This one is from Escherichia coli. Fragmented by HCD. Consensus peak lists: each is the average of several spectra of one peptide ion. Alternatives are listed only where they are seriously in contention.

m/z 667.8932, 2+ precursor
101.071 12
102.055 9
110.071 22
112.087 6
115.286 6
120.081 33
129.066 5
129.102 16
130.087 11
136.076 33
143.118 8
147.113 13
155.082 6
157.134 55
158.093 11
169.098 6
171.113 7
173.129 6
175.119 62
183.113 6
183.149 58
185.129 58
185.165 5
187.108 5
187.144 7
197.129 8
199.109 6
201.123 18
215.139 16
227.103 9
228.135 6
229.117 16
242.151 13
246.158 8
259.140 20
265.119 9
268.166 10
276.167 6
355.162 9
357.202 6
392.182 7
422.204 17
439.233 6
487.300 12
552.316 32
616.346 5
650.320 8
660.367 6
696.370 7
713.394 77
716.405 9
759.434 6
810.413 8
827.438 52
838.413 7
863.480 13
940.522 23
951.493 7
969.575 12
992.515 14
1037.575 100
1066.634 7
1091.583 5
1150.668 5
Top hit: ALLPLNPEQLAR (confident, 99%)
Intensity explained: 52%
Residues whose order the peaks leave open: A1-L2, Q9-L10
Fragment assignments: y9 at 1037.575, y6 at 713.394, y1 at 175.119, b2 at 185.129, a2 at 157.134, y7 at 827.438, y8 at 940.522, internal QL at 242.151, y4 at 487.300, immonium Q at 101.071, y1-NH3 at 158.093, internal PEQ at 355.162, immonium E at 102.055, internal PE at 227.103, y2 at 246.158, y7-NH3 at 810.413, y6-NH3 at 696.370, immonium R-NH3 at 112.087, y6^2 at 357.202, internal LN at 228.135, internal PE-CO at 199.109, y5 at 616.346, y10 at 1150.668